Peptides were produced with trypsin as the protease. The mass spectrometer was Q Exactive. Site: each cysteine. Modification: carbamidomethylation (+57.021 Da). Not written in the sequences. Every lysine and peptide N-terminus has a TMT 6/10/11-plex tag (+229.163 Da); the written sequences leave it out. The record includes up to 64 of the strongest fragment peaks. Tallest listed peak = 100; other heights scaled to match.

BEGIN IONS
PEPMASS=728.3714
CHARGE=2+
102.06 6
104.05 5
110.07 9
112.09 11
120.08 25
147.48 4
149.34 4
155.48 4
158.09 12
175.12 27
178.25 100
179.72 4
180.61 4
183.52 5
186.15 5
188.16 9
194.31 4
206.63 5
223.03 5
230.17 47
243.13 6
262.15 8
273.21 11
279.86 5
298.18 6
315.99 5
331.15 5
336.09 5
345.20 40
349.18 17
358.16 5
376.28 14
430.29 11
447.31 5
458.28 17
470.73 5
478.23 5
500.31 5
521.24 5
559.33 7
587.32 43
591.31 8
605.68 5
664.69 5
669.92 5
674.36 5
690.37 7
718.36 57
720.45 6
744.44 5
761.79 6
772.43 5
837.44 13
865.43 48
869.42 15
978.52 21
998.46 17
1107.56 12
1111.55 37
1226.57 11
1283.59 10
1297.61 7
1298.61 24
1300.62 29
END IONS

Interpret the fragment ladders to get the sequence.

With m/z 728.3714 and charge 2+, the precursor has a neutral mass of 1454.728 Da.

Reading from the C-terminal end, the y series starts at water plus a proton (19.018):
y1 175.12: +156.10 = R
y2 262.15: +87.03 = S
y3 349.18: +87.03 = S
y4 478.23: +129.05 = E
y5 591.31: +113.08 = L/I
y7 869.42: +278.11 = a gap that could be D + Y, or F + M
y8 998.46: +129.04 = E
y9 1111.55: +113.09 = L/I
MH+ minus the last y ion: 344.19 = D with the terminal +229.16

The b ladder begins at 1.007 (a proton) and is read from the N-terminus:
b1 345.20: +344.19 = D with the terminal +229.16
b2 458.28: +113.08 = L/I
b3 587.32: +129.04 = E
b4 718.36: +131.04 = M
b5 865.43: +147.07 = F
b6 978.52: +113.09 = L/I
b7 1107.56: +129.04 = E
From the last b ion to the whole peptide (MH+ - H2O): 330.16 = a gap that this step does not resolve

This spectrum was matched to DIEMFLESSR, which has a computed mass of 1454.728 Da. Caveat: nothing in these steps tells L from I.

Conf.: 99%
Assignments: b4 718.36, b5 865.43, intact tag 230.17, b3 587.32, b1 345.20, y9 1111.55, y1 175.12, imm F 120.08, b6 978.52, y8 998.46, b2 458.28, y3 349.18, y7 869.42, a5 837.44, b7 1107.56, y1-NH3 158.09, imm R-NH3 112.09, a2 430.29, y2 262.15, y5 591.31, a3 559.33, a4 690.37, imm E 102.06, internal IE 243.13, y4 478.23, internal IEMF 521.24, imm M 104.05